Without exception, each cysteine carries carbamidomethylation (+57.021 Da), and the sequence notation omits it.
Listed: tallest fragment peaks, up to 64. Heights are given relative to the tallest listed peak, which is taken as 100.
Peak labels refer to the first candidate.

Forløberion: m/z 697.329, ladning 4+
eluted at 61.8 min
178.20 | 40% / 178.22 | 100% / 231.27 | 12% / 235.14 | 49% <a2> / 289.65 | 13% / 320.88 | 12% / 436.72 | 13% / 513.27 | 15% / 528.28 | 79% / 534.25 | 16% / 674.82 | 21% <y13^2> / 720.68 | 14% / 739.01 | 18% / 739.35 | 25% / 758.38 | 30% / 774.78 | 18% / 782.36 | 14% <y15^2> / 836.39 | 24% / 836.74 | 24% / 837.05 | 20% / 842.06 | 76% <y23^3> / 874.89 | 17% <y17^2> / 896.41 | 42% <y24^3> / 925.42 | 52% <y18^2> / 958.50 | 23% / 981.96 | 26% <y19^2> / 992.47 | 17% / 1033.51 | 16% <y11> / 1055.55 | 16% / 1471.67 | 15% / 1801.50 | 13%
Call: VYYFNHITNASQWERPSGNSSSGGK
Reliability: 0.90
Chemical formula: C122H176N36O40
Calculated monoisotopic mass: 2785.2845 Da
Cleavages seen: 8 of 24
Residues the ladder does not order: Y3-H6, N9-A10, S11-Q12, W13-E14, R15-K25

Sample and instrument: Taxon: Homo sapiens. Sample details: strain: HEK293T; material: cells; genotype: mysterin ATPase mutant (K2426A/K2775A) overexpression; extract: K-ε-GG ubiquitin remnant peptide enrichment. Protein digestion was performed with trypsin. Measured on Orbitrap Fusion Lumos (HCD).